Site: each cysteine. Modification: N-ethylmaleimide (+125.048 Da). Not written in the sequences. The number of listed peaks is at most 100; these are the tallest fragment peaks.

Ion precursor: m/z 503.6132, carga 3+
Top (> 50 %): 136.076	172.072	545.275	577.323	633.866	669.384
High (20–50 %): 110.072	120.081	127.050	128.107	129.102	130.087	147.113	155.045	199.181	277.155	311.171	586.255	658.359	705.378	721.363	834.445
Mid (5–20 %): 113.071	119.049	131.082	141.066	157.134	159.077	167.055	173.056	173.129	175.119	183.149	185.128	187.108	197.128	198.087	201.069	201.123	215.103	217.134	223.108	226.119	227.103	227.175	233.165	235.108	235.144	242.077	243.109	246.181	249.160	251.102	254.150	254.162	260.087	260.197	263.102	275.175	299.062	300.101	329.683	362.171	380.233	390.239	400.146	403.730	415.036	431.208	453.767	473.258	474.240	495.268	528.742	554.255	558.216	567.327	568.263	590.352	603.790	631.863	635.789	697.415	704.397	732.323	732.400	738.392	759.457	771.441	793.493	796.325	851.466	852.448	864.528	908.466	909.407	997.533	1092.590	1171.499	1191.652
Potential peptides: {"GNAIRPELLACVK": 0.99}
Elemental formula: C66H113N19O19S
Calculated mass: 1507.8181 Da
Mass error: -0.2 ppm
Share of listed intensity explained: 39%
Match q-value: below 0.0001
Observed mass: 1507.818 Da
Fragment assignments: 147.113 is y1 +K; 246.181 is y2 +V; 474.240 is y3 +C; 545.275 is y4 +A; 658.359 is y5 +L; 329.683 is y5++; 771.441 is y6 +L; 997.533 is y8 +PE; 577.323 is y9++ +R; 633.866 is y10++ +I; 669.384 is y11++ +A; 172.072 is b2 +GN; 243.109 is b3 +A; 738.392 is b7; 851.466 is b8 +L; 129.102 is y1-H2O; 130.087 is y1-NH3; 155.045 is b2-NH3; 495.268 is b5-NH3; 721.363 is b7-NH3; 834.445 is b8-NH3
Likely co-fragmented peptide: GTDGSASYVDFLCHM(ox)HK/4 at m/z 502.97, with 159.077 is b2; 431.208 is y3; 568.263 is y4; 796.325 is y5; 909.407 is y6; 1171.499 is y8

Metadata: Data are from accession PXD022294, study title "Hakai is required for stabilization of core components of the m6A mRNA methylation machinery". Source species: Drosophila melanogaster. Experimental condition: strain: S2R+; material: cells; genotype: control knockdown (lacZ dsRNA). Digestion: trypsin. The instrument in this experiment was Q Exactive Plus; ions were fragmented by HCD.